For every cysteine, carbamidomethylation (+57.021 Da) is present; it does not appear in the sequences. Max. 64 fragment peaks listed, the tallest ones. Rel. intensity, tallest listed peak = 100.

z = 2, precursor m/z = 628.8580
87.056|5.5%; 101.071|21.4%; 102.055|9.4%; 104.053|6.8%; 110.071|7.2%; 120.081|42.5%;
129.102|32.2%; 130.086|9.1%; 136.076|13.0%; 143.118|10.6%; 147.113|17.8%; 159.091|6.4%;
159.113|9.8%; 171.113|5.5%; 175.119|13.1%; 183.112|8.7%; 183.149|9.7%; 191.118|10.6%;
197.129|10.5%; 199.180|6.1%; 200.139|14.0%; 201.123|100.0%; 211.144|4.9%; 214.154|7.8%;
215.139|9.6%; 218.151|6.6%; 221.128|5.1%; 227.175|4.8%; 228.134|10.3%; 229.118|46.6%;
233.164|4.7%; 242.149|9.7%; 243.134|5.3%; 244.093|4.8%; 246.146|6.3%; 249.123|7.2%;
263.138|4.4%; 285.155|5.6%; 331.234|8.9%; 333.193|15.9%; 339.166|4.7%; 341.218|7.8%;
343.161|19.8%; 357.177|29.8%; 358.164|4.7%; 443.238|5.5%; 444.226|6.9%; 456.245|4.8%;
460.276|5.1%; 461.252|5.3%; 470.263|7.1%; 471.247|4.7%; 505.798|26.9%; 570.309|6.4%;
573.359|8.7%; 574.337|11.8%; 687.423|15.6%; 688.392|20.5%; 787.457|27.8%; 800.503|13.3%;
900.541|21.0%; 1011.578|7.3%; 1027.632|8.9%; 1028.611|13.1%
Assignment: DIQIVDLELAK
ID confidence: confident, 99%
Modified residues: none | Calculated mass: 1255.7024 Da | Precursor mass error: -0.7 ppm | Cleavages seen: 9 of 10 | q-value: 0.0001 | From protein: KASH domain-containing protein (PSYICH_LOCUS12718, A0A9P0D983)
Peak labels: 101.07 -> imm. Q | 102.06 -> imm. E | 129.10 -> y(1)-H2O | 130.09 -> y(1)-NH3 | 147.11 -> y(1) | 200.14 -> y(2)-H2O | 201.12 -> a(2) | 214.15 -> int IQ-CO | 215.14 -> int LE-CO | 218.15 -> y(2) | 229.12 -> b(2) | 242.15 -> int IQ | 243.13 -> int LE | 331.23 -> y(3) | 339.17 -> b(3)-H2O | 341.22 -> int QIV | 357.18 -> b(3) | 358.16 -> int DLE | 460.28 -> y(4) | 470.26 -> b(4) | 471.25 -> int DLEL | 505.80 -> y(9)-H2O^2 | 573.36 -> y(5) | 688.39 -> y(6) | 787.46 -> y(7) | 900.54 -> y(8) | 1011.58 -> y(9)-NH3
Another precursor seems to contribute: VENLLLLQWK/2 at m/z 628.37, with 333.19 -> y(2) | 343.16 -> b(3) | 456.25 -> b(4) | 461.25 -> y(3) | 574.34 -> y(4) | 687.42 -> y(5) | 800.50 -> y(6) | 1027.63 -> y(8)

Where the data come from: Organism(s): Psylliodes chrysocephalus. Recorded for this sample: material: whole body, adult females (pool of 4). Proteins were digested with trypsin. The fragmentation method was HCD, and the measurements were made on Q Exactive.